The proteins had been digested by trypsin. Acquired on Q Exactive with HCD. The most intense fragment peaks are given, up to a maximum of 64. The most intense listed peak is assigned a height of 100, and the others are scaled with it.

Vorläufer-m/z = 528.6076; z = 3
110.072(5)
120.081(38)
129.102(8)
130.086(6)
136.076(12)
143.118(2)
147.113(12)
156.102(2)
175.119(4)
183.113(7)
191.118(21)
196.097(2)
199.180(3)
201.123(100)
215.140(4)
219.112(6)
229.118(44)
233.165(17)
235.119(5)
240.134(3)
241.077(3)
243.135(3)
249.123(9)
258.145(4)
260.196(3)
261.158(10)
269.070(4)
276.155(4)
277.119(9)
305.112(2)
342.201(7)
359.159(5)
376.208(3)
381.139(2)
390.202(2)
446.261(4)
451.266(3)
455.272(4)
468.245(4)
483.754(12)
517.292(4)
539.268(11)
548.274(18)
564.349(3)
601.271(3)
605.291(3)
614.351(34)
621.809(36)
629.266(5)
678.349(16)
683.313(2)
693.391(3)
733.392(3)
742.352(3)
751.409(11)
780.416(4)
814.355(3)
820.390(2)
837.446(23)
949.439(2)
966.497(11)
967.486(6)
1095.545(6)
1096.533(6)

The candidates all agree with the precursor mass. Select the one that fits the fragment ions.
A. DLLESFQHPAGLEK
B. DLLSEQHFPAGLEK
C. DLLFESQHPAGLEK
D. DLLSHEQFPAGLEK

The answer is DLLFESQHPAGLEK, option C. The matched b and y ions number 11 for A, 9 for B, 14 for C and 9 for D.

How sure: 99%
Peak assignments:
201.123,a2
229.118,b2
120.081,F immonium
621.809,y11++
614.351,y6
548.274,y10++
233.165,int LF-CO
678.349,y12++
483.754,y9++
147.113,y1
539.268,y10-H2O++
751.409,y7
966.497,y9
261.158,int LF
249.123,int FE-CO
277.119,int FE
129.102,y1-H2O
342.201,b3
130.086,y1-NH3
1095.545,y10
110.072,H immonium
235.119,int HP
258.145,y2-H2O
215.140,int LE-CO
276.155,y2
446.261,y4
468.245,int PAGLE
733.392,y7-H2O
243.135,int LE
376.208,y7++
390.202,int LFE
Likely interfering peptide: AFGSEILYR, charge 2, m/z 528.28; its peaks: y1 175.119, b2 219.112, y3 451.266, y4 564.349, b6 605.291, y5 693.391, y7 837.446